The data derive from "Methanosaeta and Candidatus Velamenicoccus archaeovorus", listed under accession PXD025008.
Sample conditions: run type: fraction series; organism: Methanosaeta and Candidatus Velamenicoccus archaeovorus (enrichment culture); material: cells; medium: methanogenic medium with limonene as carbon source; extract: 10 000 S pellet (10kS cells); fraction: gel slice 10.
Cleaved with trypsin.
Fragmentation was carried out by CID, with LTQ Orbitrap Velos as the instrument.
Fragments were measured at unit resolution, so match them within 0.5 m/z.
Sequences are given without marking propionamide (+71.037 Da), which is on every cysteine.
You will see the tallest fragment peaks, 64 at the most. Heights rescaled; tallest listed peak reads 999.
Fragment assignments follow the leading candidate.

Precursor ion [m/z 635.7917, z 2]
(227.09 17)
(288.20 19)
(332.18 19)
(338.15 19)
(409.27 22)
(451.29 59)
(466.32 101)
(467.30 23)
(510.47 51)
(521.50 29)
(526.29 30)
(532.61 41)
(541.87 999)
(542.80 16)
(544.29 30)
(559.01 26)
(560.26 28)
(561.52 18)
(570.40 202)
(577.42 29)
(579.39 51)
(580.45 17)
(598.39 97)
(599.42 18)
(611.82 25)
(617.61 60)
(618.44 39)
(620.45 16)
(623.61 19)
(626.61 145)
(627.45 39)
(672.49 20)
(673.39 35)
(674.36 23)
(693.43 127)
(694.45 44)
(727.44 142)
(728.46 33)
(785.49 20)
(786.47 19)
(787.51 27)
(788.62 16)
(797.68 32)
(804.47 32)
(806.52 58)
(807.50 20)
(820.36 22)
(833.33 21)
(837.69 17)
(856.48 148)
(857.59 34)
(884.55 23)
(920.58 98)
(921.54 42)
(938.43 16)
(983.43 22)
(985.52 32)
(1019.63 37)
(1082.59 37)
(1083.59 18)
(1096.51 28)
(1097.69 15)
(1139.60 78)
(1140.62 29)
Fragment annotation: y3 +YLR = 451.29, y4 +F = 598.39, y5 +E = 727.44, y6 +E = 856.48, y7 +E = 985.52, y8 +P = 1082.59, y8++ = 541.87, y9 +G = 1139.60, y9++ = 570.40, b5 = 544.29, b6 +E = 673.39, b7 +F = 820.36, b8 +Y = 983.43, b9 +L = 1096.51, b5-H2O = 526.29, p-H2O++ = 626.61, y4 iso1 = 599.42, y5 iso1 = 728.46, y6 iso1 = 857.59, y8 iso1 = 1083.59, b9 iso1 = 1097.69, y9 iso1 = 1140.62
First choice: MGPEEEFYLR (confidence 0.99)
Chemical formula: C57H83N13O18S; Calculated monoisotopic mass: 1269.5700 Da; Mass error: -0.9 ppm; Backbone bonds with an ion: 9 of 9; Precursor neutral mass: 1269.569 Da; Residues the ladder does not order: none